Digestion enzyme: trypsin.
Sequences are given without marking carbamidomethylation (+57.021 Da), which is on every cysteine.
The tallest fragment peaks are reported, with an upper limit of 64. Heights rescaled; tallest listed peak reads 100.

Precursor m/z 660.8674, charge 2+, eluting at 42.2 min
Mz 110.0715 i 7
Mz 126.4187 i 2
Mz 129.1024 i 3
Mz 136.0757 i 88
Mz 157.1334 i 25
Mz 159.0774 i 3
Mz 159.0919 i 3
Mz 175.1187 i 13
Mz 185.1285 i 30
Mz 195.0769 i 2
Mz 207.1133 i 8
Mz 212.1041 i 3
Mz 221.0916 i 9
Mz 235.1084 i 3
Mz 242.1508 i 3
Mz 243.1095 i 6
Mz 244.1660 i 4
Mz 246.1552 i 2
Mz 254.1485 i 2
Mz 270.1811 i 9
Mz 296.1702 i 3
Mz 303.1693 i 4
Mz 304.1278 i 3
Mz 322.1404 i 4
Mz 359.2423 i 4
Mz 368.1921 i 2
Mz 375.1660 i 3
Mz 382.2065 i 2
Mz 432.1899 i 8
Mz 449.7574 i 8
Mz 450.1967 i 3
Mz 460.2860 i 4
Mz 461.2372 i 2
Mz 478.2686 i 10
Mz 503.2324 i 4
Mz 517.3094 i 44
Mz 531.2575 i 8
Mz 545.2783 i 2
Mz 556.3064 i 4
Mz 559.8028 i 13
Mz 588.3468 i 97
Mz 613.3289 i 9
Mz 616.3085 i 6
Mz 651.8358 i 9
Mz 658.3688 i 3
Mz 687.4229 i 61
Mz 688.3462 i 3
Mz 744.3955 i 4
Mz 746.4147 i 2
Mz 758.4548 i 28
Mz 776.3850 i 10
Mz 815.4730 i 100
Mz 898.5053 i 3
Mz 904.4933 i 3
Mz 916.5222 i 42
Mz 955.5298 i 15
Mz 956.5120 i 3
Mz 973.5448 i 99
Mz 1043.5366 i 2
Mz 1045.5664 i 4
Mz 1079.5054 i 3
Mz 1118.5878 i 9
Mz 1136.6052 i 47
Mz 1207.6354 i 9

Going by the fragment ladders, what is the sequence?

The 2+ precursor ion, m/z 660.8674, has neutral mass 1319.720 Da.

We read the y series from the C-terminus, starting from water plus a proton (19.018):
y1 175.1187: +156.1009 = R
y2 246.1552: +71.0365 = A
y3 359.2423: +113.0871 = L/I
y4 460.2860: +101.0437 = T
y5 517.3094: +57.0234 = G
y6 588.3468: +71.0374 = A
y7 687.4229: +99.0761 = V
y8 758.4548: +71.0319 = A
y9 815.4730: +57.0182 = G
y10 916.5222: +101.0492 = T
y11 973.5448: +57.0226 = G
y12 1136.6052: +163.0604 = Y
y13 1207.6354: +71.0302 = A
Going from the last y ion to the whole peptide (MH+): 113.09 = L/I

Assigned peptide LAYGTGAVAGTLAR, theoretical mass 1319.720 Da. The masses do not tell L from I, so that choice is not read from the ladders.

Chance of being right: 99%
Peaks accounted for: y1 (175.1187), y2 (246.1552), y3 (359.2423), y4 (460.2860), y5 (517.3094), y6 (588.3468), y7 (687.4229), y8 (758.4548), y9 (815.4730), y10 (916.5222), y11 (973.5448), y12 (1136.6052), y13 (1207.6354), b2 (185.1285), y10-H2O (898.5053), y10-H2O^2+ (449.7574), y11-H2O (955.5298), y11-NH3 (956.5120), y11-H2O^2+ (478.2686), y12-H2O (1118.5878), y12-H2O^2+ (559.8028), b6-H2O (545.2783), b7-H2O (616.3085), a2 (157.1334), internal-GT (159.0774), internal-AY-CO (207.1133), internal-YG (221.0916), internal-AY (235.1084), internal-AVA (242.1508), internal-YGT-H2O (304.1278), internal-YGT (322.1404), Imm-Y (136.0757)